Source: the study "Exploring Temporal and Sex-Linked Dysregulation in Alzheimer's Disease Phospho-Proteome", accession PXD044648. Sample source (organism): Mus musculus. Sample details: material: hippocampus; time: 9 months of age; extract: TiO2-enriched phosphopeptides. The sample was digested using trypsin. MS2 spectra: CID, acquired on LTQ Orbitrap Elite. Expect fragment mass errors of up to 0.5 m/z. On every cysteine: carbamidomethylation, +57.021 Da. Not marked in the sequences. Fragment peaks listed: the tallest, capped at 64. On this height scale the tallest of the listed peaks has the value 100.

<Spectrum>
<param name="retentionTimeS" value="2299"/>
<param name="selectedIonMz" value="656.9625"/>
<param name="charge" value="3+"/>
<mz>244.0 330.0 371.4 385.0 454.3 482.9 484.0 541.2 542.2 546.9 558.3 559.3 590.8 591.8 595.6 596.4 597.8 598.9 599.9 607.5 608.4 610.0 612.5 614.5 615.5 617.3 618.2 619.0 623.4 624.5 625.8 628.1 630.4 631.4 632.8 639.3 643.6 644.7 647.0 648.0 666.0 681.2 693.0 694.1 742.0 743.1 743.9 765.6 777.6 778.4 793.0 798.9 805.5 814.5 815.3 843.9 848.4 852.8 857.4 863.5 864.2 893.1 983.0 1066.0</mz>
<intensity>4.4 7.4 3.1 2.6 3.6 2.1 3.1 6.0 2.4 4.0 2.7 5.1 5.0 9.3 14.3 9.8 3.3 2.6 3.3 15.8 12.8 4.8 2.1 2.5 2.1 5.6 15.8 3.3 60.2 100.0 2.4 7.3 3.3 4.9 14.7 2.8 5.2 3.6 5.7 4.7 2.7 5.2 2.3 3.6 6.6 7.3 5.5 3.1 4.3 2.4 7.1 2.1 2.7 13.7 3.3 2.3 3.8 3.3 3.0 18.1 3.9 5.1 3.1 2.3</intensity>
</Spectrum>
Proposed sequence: SPAEVKS(ph)PGEAKS(ph)PAEPK, very strong, 99%
Modifications: phosphorylation on S7 and phosphorylation on S13 | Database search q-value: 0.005 | Protein match: Neurofilament heavy polypeptide (Nefh, P19246) | Location: 673-690 | Protein's organism: Mus musculus | Measured neutral mass: 1967.866 Da | Residues whose order the peaks leave open: S1-A3, V5-K6, S7-K12, P14-A15, P17-K18
Annotated peaks:
y5	541.2
y14^2+	793.0
y15^2+ +E	857.4
b6	612.5
b12^2+	631.4
b15^2+ +S(ph)PA	798.9
b16^2+ +E	863.5
y12-H3PO4^2+	630.4
y16-H3PO4^2+	843.9
b10-H3PO4^2+	482.9
b13-H3PO4^2+	666.0
b16-H3PO4^2+	814.5
precursor-H3PO4^3+	624.5
y5 13C	542.2